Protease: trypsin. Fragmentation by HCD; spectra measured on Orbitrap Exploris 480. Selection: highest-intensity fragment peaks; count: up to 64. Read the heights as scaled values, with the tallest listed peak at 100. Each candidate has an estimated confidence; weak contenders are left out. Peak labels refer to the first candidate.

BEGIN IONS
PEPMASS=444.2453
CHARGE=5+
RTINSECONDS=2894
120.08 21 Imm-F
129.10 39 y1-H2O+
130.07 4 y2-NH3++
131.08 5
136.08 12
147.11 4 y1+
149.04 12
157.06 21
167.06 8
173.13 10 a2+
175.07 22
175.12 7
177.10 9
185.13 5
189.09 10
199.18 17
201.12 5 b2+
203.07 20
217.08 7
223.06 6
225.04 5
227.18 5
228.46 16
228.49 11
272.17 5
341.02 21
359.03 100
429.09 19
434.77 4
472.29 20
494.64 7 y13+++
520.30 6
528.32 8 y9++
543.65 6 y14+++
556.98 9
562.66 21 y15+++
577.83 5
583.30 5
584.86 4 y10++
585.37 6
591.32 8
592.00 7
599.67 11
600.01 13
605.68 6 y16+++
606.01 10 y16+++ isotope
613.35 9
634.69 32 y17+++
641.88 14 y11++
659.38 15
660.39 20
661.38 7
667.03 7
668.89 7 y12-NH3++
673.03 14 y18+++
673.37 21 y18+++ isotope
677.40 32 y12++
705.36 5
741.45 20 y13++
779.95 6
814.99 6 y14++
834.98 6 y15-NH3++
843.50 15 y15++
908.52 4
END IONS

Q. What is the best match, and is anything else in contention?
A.
1) ISDSEGFKANLSLLRRPGEK	secure, 99%

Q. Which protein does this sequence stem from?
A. Splicing factor, proline- and glutamine-rich (SFPQ, P23246), residues 272 to 291.

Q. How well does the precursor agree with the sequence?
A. Calculation gives m/z 444.2455, hence an error of -0.5 ppm.